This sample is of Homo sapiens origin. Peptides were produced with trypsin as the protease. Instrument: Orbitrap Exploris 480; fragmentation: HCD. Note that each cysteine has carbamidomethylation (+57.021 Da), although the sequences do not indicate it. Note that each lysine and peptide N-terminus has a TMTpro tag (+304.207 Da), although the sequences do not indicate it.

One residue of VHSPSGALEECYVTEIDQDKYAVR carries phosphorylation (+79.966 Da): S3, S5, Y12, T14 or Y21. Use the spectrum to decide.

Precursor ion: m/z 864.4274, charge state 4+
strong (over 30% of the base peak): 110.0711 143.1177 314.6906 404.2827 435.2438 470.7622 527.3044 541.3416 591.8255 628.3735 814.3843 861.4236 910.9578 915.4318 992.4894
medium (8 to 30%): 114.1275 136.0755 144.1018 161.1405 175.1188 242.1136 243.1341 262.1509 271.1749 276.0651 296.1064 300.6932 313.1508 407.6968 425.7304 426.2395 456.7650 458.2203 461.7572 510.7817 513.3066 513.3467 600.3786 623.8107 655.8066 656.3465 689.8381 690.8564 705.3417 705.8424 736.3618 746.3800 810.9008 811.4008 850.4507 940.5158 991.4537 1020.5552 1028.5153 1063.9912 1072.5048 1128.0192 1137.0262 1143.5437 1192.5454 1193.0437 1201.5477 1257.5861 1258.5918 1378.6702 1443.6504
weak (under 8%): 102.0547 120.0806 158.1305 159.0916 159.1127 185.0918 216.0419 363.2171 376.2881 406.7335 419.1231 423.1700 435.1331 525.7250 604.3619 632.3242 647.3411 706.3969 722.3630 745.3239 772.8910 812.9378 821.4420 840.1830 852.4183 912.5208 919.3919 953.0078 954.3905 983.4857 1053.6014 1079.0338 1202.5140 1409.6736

The signal assigned to y8²⁺ at 689.8381, y9²⁺ at 746.3800 and y5 at 1020.5552 is compatible with Y21 and not with T14. Take y8²⁺ at 689.8381, y11²⁺ at 861.4236 and y12²⁺ at 910.9578: this evidence fits Y21 and not Y12. The ion evidence from b6²⁺ at 435.2438, b7²⁺ at 470.7622 and y11²⁺ at 861.4236 matches a modified Y21 and not a modification on S5. Y21 is the modified position, so the peptide reads VHSPSGALEECYVTEIDQDKY(+79.97)AVR.

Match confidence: almost certain
Fragment matches: 102.0547 -> immonium E; 110.0711 -> immonium H; 136.0755 -> immonium Y; 175.1188 -> y1; 185.0918 -> internal-SP; 216.0419 -> immonium Y(ph); 242.1136 -> internal-PSG; 243.1341 -> internal-LE; 271.1749 -> b2²⁺; 313.1508 -> internal-PSGA; 314.6906 -> b3²⁺; 363.2171 -> b4²⁺; 376.2881 -> a1; 404.2827 -> b1; 406.7335 -> b5²⁺; 419.1231 -> internal-EEC; 423.1700 -> internal-CYV; 426.2395 -> b6-H2O²⁺; 435.2438 -> b6²⁺; 461.7572 -> b7-H2O²⁺; 470.7622 -> b7²⁺; 510.7817 -> y5²⁺; 513.3467 -> a2; 527.3044 -> b8²⁺; 541.3416 -> b2; 591.8255 -> b9²⁺; 600.3786 -> a3; 623.8107 -> y7-NH3²⁺; 628.3735 -> b3; 632.3242 -> y7²⁺; 647.3411 -> b10-H2O²⁺; 656.3465 -> b10²⁺; 689.8381 -> y8²⁺; 736.3618 -> b11²⁺; 746.3800 -> y9²⁺; 810.9008 -> y10²⁺; 811.4008 -> y10²⁺ iso1; 852.4183 -> y11-H2O²⁺; 861.4236 -> y11²⁺; 910.9578 -> y12²⁺; 912.5208 -> a7; 940.5158 -> b7; 983.4857 -> y13-H2O²⁺; 992.4894 -> y13²⁺; 1020.5552 -> y5; 1053.6014 -> b8; 1063.9912 -> y14-NH3²⁺; 1072.5048 -> y14²⁺; 1128.0192 -> y15-H2O²⁺; 1137.0262 -> y15²⁺; 1192.5454 -> y16-H2O²⁺; 1193.0437 -> y16-NH3²⁺; 1201.5477 -> y16²⁺; 1378.6702 -> y8